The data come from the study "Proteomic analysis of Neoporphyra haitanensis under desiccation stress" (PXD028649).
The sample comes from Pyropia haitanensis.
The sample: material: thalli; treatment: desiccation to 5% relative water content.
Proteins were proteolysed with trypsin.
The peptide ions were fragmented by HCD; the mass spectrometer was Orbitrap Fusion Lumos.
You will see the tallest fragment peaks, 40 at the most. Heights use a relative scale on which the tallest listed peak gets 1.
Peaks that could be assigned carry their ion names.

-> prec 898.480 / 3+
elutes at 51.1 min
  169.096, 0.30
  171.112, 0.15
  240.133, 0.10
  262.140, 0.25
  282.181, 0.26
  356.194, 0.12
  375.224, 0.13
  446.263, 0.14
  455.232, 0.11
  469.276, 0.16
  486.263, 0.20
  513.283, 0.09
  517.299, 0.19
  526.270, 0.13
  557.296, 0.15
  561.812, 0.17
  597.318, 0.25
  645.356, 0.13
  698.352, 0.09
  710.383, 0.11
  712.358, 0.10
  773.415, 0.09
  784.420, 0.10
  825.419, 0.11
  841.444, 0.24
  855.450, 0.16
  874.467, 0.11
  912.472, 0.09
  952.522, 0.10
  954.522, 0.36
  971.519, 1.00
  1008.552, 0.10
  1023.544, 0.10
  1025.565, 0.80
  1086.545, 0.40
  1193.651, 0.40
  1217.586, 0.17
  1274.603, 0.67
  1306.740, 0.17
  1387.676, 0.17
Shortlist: not identified